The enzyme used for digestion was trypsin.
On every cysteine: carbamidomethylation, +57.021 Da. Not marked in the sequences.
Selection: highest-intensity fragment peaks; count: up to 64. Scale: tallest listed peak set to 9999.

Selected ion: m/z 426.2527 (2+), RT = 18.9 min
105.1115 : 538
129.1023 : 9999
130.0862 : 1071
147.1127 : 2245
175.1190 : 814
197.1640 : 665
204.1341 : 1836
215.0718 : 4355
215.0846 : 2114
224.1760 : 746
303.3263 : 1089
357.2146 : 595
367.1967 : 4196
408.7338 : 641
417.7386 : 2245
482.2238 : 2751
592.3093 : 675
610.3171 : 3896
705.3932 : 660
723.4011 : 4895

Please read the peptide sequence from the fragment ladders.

Given a precursor m/z of 426.2527 and a charge of 2+, the neutral mass equals 850.491 Da.

y ions: C-terminus first, starting mass water plus a proton (19.018):
y1 147.1127: +128.0949 = K
y2 204.1341: +57.0214 = G
y3 367.1967: +163.0626 = Y
y4 482.2238: +115.0271 = D
y5 610.3171: +128.0933 = K
y6 723.4011: +113.0840 = L/I
From the end of the y ladder to the whole peptide (MH+): 128.10 = K

We match the spectrum to KLKDYGK, calculated mass 850.491 Da. The masses do not tell L from I, so that choice is not read from the ladders.

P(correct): 99%
Peak identities:
m/z 129.1023: y1-18
m/z 723.4011: y6
m/z 367.1967: y3
m/z 610.3171: y5
m/z 482.2238: y4
m/z 147.1127: y1
m/z 417.7386: prec-17^2
m/z 204.1341: y2
m/z 130.0862: y1-17
m/z 224.1760: b2-18
m/z 592.3093: y5-18
m/z 705.3932: b6
m/z 357.2146: int(LKD)